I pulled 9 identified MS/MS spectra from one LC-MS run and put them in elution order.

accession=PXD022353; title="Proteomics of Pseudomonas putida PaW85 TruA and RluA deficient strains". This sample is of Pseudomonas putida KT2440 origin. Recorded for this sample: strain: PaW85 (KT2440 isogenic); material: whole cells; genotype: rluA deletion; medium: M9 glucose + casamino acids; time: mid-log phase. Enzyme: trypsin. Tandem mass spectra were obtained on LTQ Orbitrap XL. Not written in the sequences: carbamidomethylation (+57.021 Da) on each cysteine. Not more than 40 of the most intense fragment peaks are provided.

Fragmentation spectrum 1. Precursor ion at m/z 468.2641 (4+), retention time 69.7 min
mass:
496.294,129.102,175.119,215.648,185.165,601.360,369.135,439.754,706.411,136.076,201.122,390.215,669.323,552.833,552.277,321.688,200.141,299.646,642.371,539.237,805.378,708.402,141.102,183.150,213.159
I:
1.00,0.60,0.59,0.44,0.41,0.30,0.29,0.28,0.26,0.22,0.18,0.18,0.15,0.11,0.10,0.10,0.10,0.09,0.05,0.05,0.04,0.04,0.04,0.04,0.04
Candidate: APDKAADPIIVHPDVRR (99%)
Formula: C82H136N26O24
Order not shown by the fragments: A1-D7, P13-D14, V15-R16
Assignments: 496.294 is y8(2+) | 175.119 is y1 | 215.648 is y3(2+) | 185.165 is internal IV-CO | 601.360 is y10(2+) | 439.754 is y7(2+) | 390.215 is y6(2+) | 669.323 is b7 | 552.833 is y9(2+) | 321.688 is y5(2+) | 200.141 is internal KA | 642.371 is y5 | 141.102 is a2 | 213.159 is internal IV

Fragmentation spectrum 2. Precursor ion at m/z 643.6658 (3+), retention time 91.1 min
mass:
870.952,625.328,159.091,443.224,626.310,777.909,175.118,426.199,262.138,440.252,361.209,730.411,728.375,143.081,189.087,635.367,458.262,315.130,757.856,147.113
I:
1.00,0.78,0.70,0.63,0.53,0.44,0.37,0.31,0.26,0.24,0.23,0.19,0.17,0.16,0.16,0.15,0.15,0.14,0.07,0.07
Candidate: STWVRPNTEQGQAIVDK (90%)
Formula: C83H133N25O28
Order not shown by the fragments: S1-T2, R5-Q10, G11-I14
Assignments: 870.952 is y15(2+) | 159.091 is imm. W | 777.909 is y14(2+) | 262.138 is y2 | 361.209 is y3 | 730.411 is y7 | 728.375 is y13(2+) | 189.087 is b2 | 315.130 is internal EQG | 147.113 is y1

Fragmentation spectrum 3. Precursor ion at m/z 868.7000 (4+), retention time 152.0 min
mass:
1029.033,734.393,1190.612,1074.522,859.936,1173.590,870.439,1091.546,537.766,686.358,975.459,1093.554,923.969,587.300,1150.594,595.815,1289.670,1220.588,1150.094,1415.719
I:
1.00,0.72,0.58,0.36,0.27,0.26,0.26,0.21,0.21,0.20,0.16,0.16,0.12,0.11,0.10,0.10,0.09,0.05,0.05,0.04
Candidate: AQISDKTCAVVIEPIQGESGVVPADKAYLEGAR (90%)
Formula: C150H247N41O51S
Order not shown by the fragments: A1-Q2, I3-A9, I12-E13, P14-I15, G17-V21, A24-R33
Assignments: 1029.033 is y20(2+) | 1190.612 is y11 | 1074.522 is b10 | 859.936 is y17(2+) | 1173.590 is b11 | 1091.546 is y31(3+) | 537.766 is b10(2+) | 686.358 is y20(3+) | 975.459 is b9 | 1093.554 is y10 | 923.969 is y18(2+) | 587.300 is b11(2+) | 1150.594 is y22(2+) M+1 | 595.815 is y11(2+) | 1289.670 is y12 | 1150.094 is y22(2+) | 1415.719 is b13

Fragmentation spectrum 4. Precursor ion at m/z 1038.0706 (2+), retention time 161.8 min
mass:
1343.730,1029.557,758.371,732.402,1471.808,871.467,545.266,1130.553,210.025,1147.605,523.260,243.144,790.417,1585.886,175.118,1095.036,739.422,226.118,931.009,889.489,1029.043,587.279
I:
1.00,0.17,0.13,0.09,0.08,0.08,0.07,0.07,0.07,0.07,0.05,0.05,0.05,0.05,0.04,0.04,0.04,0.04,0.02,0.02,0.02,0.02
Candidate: LTAGFNKPVYLLGGVGPSER (90%)
Formula: C95H151N25O27
Order not shown by the fragments: L1-T2, A3-F5, P8-V9, Y10-L11, G13-V15, G16-E19
Assignments: 1343.730 is y13 | 1029.557 is p-NH3(2+) | 758.371 is y8 | 732.402 is b7 | 1471.808 is y14 | 871.467 is y9 | 545.266 is y5 | 1147.605 is y11 | 243.144 is internal NK | 1585.886 is y15 | 175.118 is y1 | 931.009 is y18(2+) | 1029.043 is p-H2O(2+) | 587.279 is b6-NH3

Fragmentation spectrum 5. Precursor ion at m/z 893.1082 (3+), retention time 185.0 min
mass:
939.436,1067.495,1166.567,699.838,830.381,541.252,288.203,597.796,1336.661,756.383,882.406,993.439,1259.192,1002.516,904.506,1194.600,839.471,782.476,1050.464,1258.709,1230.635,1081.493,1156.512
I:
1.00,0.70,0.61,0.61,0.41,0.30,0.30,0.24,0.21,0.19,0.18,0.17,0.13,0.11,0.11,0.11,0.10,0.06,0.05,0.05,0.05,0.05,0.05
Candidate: SKNAHADNTAALFGIVQGGMYQDLR (90%)
Formula: C115H181N35O37S
Order not shown by the fragments: S1-T9, Q17-G18, G19-D23, L24-R25
Assignments: 939.436 is b9 | 1067.495 is y9 | 1166.567 is y10 | 699.838 is b14(2+) | 541.252 is b11(2+) | 288.203 is y2 | 597.796 is b12(2+) | 1336.661 is y12 | 756.383 is b15(2+) | 882.406 is y7 | 993.439 is b10-NH3 | 1194.600 is b12 | 1050.464 is y9-NH3 | 1081.493 is b11

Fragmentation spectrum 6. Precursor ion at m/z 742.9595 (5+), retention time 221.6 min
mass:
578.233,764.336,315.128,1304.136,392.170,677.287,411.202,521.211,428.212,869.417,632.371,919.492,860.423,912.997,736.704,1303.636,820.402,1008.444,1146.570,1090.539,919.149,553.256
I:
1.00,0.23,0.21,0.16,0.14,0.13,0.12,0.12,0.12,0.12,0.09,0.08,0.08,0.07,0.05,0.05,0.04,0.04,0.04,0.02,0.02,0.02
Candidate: DAQLLDTLEGEKKDPFMLHYNFPPFSVGECGR (90%)
Formula: C166H248N42O51S2
Order not shown by the fragments: D1-Q3, L5-N21, P24-F25, S26-V27, C30-R32
Assignments: 578.233 is y5 | 764.336 is y7 | 315.128 is b3 | 392.170 is y3 | 521.211 is y4 | 428.212 is b4 | 869.417 is b22(3+) | 1303.636 is b22(2+) | 820.402 is b21(3+) | 1008.444 is y9 | 553.256 is y10(2+)

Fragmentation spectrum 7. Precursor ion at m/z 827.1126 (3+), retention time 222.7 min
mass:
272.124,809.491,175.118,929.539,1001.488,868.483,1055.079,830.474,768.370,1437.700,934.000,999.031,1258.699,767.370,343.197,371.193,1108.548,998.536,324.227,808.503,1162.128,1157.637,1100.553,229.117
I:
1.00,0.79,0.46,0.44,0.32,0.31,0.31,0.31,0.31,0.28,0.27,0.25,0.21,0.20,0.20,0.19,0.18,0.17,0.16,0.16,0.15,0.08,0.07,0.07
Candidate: GVDVLEMHNLLTDIVQNKEALK (99%)
Formula: C108H183N29O35S
Order not shown by the fragments: G1-V2, H8-L10, Q16-K22
Assignments: 272.124 is b3 | 929.539 is y8 | 868.483 is y15(2+) | 1055.079 is y18(2+) | 830.474 is y7 | 1437.700 is b13 | 934.000 is y16(2+) | 999.031 is y17(2+) M+1 | 1258.699 is y11 | 767.370 is b14-NH3(2+) | 343.197 is y6-NH3(2+) | 371.193 is b4 | 1108.548 is b10 | 998.536 is y17(2+) | 1162.128 is y20(2+) | 1157.637 is y10 | 229.117 is internal DI

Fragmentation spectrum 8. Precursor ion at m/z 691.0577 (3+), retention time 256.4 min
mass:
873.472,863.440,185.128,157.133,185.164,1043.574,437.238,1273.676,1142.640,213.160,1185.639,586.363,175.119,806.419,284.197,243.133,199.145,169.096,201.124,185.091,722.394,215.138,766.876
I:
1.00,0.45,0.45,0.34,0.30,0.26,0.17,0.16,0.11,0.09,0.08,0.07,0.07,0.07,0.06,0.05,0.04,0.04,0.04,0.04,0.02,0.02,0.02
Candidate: ALVTTAAGLMVGIPAVFFHR (90%)
Formula: C97H155N25O23S
Order not shown by the fragments: A1-L2, T4-A7, G8-L9, G12-I13, P14-H19
Assignments: 873.472 is y7 | 185.128 is b2 | 157.133 is a2 | 185.164 is internal LV-CO | 1043.574 is y9 | 437.238 is y7(2+) | 1273.676 is y11 | 1142.640 is y10 | 213.160 is internal LV | 175.119 is y1 | 284.197 is b3 | 169.096 is internal PA | 201.124 is internal VT | 722.394 is y13(2+)

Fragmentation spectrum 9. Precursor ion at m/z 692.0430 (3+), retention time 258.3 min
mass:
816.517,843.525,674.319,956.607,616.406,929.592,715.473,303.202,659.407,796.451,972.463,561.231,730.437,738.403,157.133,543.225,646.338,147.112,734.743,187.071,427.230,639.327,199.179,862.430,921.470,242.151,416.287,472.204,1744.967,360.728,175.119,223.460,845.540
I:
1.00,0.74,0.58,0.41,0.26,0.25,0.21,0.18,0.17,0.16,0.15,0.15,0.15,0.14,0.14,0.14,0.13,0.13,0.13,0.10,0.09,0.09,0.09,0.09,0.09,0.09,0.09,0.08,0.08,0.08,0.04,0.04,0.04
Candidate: CAESLIIGDGEITVTVLGVK (90%)
Formula: C90H156N22O31S
Order not shown by the fragments: C1-L5, I7-E11, T15-V16, G18-V19
Assignments: 816.517 is y8 | 674.319 is b6 | 616.406 is y6 | 929.592 is y9 | 715.473 is y7 | 303.202 is y3 | 561.231 is b5 | 543.225 is b5-H2O | 147.112 is y1 | 187.071 is internal GE | 416.287 is y4